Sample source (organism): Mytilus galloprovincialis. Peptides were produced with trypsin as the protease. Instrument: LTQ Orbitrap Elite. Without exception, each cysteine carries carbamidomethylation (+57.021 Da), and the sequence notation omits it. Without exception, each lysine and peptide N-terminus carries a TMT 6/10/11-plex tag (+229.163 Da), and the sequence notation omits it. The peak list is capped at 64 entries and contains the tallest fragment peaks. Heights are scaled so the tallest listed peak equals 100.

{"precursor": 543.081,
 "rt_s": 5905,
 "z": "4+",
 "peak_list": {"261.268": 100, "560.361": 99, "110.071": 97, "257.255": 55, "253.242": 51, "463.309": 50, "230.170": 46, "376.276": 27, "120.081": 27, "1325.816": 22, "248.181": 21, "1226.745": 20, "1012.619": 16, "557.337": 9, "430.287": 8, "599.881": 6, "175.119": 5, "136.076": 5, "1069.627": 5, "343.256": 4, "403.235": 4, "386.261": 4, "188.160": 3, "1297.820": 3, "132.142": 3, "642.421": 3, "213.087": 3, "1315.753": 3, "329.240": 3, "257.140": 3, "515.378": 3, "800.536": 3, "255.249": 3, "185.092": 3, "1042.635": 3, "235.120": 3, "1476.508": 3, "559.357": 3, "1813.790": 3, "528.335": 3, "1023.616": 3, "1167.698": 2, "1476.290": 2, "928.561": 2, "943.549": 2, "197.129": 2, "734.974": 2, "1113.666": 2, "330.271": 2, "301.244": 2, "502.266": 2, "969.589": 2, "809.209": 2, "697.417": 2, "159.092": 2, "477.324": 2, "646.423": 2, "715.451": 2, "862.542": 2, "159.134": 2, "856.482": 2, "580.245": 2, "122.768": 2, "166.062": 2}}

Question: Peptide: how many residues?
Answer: 13 residues long.

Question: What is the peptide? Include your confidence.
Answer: VNKPDTIVFHPSK
Match confidence: 99%

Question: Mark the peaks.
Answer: imm. H = 110.071, imm. F = 120.081, internal PS = 185.092, internal PD = 213.087, intact tag = 230.170, internal HP = 235.120, a1 = 301.244, b1 = 329.240, y1 = 376.276, y2 = 463.309, b6++ = 557.337, y3 = 560.361, y4 = 697.417, b3 = 800.536, y6 = 943.549, b5 = 1012.619, b6 = 1113.666, b7 = 1226.745, a8 = 1297.820, b8 = 1325.816